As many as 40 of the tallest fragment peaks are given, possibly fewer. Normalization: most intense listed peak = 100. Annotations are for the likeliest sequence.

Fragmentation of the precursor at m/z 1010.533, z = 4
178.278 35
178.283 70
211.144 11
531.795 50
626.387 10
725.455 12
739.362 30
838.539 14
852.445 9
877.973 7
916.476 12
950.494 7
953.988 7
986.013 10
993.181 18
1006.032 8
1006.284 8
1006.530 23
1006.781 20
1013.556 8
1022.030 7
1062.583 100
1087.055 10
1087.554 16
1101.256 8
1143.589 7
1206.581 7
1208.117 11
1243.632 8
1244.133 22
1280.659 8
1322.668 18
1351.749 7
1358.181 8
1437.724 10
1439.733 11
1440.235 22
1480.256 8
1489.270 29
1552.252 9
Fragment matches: {"y7": 739.362, "y8 +I": 852.445, "y10 +PL": 1062.583, "y10(2+)": 531.795, "y18(2+)": 950.494, "y19(2+) +A": 986.013, "y21(2+) +MA": 1087.055, "y22(2+) +I": 1143.589, "y23(2+) +E": 1208.117, "y24(2+) +A": 1243.632, "y26(2+) +SA": 1322.668, "y27(2+) +A": 1358.181, "b6": 626.387, "b7 +V": 725.455, "b8 +L": 838.539, "b29(2+)": 1439.733, "b30(2+) +V": 1489.270, "b30(3+)": 993.181, "b30-18(2+)": 1480.256, "precursor-18(4+)": 1006.032, "precursor-17(4+)": 1006.284, "int PL": 211.144, "precursor-17(4+) iso1": 1006.530, "precursor-17(4+) iso2": 1006.781, "y21(2+) iso1": 1087.554, "y24(2+) iso1": 1244.133, "b29(2+) iso1": 1440.235}
Likeliest peptide: VTKPTVVLVNDGTASAAEIMAAALHESSNVPLIGETTFGK, fairly high, 90%
PTMs: none
Elemental formula: C177H292N46O59S
Share of listed intensity explained: 72%
Cleavages seen: 15 of 39
From protein: Carboxy-terminal processing protease CtpA (ctpA, O34666)
Position in protein: 283-322
Residues the ladder does not order: V1-V6, V9-T13, S15-A16, M20-A21, A23-N29, P31-L32, G34-K40

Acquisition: The sample derives from Bacillus subtilis subsp. subtilis str. 168. Enzyme: trypsin. Spectra from Orbitrap Fusion Lumos.